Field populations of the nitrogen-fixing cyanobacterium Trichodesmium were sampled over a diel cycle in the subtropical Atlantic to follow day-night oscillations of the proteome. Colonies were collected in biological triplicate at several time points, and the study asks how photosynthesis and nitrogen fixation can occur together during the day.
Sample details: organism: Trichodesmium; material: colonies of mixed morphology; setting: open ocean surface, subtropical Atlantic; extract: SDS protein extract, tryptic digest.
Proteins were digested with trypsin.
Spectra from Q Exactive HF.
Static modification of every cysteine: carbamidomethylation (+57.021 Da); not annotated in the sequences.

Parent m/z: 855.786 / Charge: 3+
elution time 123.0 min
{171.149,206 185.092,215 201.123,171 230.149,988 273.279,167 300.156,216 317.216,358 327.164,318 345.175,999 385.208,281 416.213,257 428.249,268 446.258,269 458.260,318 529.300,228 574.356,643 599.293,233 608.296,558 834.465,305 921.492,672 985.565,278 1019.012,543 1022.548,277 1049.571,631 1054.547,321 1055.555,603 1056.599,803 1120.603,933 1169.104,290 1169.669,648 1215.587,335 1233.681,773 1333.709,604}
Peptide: TKDIAGDGTTTATVLAQSM(ox)IKEGLK 0.99
Formula: C108H189N29O40S; Theoretical neutral mass: 2564.3367 Da; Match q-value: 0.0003; Order not shown by the fragments: T1-K2, G6-V14, M19-I20, G23-K25
Peaks accounted for:
201.123: int. TV
230.149: b2
300.156: int. DIA
317.216: y3
327.164: b3-H2O
345.175: b3
428.249: y4-H2O
446.258: y4
458.260: b4
529.300: b5
574.356: y5
608.296: b13-H2O^2
834.465: y7
921.492: y8
985.565: y9-CH4SO
1019.012: y20^2
1022.548: y21-CH4SO^2
1049.571: y9
1054.547: y21^2
1056.599: y10-CH4SO
1120.603: y10
1215.587: b13-H2O
1233.681: y11